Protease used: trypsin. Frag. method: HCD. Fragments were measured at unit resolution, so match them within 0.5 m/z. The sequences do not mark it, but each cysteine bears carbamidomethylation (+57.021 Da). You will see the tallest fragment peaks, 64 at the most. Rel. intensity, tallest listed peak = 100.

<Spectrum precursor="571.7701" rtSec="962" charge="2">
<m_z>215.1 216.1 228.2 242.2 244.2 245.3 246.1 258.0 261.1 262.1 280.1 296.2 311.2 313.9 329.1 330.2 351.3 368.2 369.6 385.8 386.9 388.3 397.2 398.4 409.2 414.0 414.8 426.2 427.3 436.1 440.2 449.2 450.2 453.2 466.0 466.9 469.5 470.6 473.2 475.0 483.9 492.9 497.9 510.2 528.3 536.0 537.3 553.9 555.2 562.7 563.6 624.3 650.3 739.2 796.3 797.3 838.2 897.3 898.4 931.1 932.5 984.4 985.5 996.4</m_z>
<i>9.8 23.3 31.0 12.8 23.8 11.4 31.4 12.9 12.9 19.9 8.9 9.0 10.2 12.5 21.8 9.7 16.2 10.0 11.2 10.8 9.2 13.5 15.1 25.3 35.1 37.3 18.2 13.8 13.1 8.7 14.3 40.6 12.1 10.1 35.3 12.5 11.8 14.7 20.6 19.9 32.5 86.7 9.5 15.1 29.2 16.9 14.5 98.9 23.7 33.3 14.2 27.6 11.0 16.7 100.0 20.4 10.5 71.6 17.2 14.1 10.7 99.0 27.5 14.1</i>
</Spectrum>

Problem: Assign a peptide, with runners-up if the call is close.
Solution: SASTGDSKFDK
Est. probability: 0.99

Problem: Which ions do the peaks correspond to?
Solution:
mz,ion
246.1,b3
262.1,y2
329.1,b4-H2O
409.2,y3
449.2,y8^2
492.9,y9^2
528.3,y10^2
537.3,y4
562.7,parent-H2O^2
624.3,y5
739.2,y6
796.3,y7
797.3,y7 13C
897.3,y8
898.4,y8 13C
984.4,y9
985.5,y9 13C
996.4,b10

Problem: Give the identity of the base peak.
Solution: The peak at m/z 796.3 belongs to y7, i.e. the last 7 residues (GDSKFDK), charge 1+.

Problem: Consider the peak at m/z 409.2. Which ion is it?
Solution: m/z 409.2 is labelled y3, which refers to the last 3 residues (FDK), charge 1+.

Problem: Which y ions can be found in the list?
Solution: y2, y3, y4, y5, y6, y7, y8, y9 and y10.